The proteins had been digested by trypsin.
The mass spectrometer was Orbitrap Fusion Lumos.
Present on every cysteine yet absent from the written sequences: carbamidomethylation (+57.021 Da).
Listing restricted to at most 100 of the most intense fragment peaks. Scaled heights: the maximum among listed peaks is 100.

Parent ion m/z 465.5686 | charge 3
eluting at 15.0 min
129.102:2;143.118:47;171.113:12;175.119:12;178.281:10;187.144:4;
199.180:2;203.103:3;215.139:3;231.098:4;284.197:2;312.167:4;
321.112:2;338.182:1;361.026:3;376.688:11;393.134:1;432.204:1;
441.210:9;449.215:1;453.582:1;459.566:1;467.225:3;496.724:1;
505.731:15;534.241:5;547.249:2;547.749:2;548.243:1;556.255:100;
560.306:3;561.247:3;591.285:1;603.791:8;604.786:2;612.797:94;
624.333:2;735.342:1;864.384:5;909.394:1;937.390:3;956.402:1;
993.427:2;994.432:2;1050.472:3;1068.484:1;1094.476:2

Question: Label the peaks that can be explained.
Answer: 556.255 = y(8)^2+ | 612.797 = y(9)^2+ | 143.118 = a(2) | 505.731 = y(7)^2+ | 175.119 = y(1) | 171.113 = b(2) | 376.688 = y(5)^2+ | 441.210 = y(6)^2+ | 603.791 = y(9)-H2O^2+ | 864.384 = y(6)-NH3 | 187.144 = IT-CO internal | 312.167 = y(4)^2+ | 231.098 = TE internal | 467.225 = y(3) | 203.103 = TE-CO internal | 215.139 = IT internal | 547.749 = y(8)-H2O^2+ 13C | 547.249 = y(8)-H2O^2+ | 1094.476 = y(8)-NH3 | 284.197 = b(3) | 994.432 = y(7)-NH3 13C | 993.427 = y(7)-NH3 | 496.724 = y(7)-H2O^2+ | 735.342 = y(5)-NH3 | 459.566 = parent-H2O^3+ | 449.215 = y(3)-H2O | 432.204 = y(6)-H2O^2+

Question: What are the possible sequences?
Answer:
- GLITEEERYER: very strong

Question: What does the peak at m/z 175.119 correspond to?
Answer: The signal at m/z 175.119 is annotated y(1): the last residue (R), charge 1+.

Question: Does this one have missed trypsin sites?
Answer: The missed-cleavage count is 1, with no cut after R8.

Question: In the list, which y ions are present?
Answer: y1, y3, y4, y5, y6, y7, y8 and y9.